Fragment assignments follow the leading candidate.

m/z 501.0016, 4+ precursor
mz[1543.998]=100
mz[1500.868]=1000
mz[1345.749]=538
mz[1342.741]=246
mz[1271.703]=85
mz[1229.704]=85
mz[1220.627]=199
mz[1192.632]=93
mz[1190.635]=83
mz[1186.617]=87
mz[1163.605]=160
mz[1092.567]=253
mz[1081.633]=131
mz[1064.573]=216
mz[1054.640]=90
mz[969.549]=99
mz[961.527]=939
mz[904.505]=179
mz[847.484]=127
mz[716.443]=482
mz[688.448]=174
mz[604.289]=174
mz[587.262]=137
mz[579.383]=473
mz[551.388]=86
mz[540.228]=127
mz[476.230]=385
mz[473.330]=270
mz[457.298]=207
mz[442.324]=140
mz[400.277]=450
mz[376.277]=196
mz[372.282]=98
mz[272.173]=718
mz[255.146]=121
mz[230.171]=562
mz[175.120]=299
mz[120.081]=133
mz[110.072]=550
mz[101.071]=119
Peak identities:
175.120,y1
540.228,y4
442.324,b2
579.383,b3
716.443,b4
847.484,b5
904.505,b6
961.527,b7
1092.567,b8
1163.605,b9
1220.627,b10
476.230,y4-CH4SO
604.289,y5-CH4SO
551.388,a3
688.448,a4
1064.573,a8
1192.632,a10
101.071,imm(Q)
110.072,imm(H)
230.171,tag ion
Peptide call: [TMT6plex]-VLHHMGGMAGLQSMM[Oxidation]R (weak); alternatively [TMT6plex]-VLHHMGGMAGLQSM[Oxidation]MR (weak)
Observed mass: 1999.977 Da

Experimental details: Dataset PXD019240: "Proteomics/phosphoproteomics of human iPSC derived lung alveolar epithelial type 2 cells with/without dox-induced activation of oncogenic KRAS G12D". Source organism: Homo sapiens. The sample: strain: iPSC line with NKX2-1 GFP and SFTPC tdTomato reporters; material: iPSC-derived alveolar epithelial type 2 cells; genotype: doxycycline-inducible KRAS G12D in AAVS1; extract: whole proteome; tmt mix: doxycycline vs vehicle. The protease used was trypsin. Acquisition instrument: Q Exactive HF-X. Peaks come from MaxQuant's processed lists, in which most multiply charged fragments are given as 1+.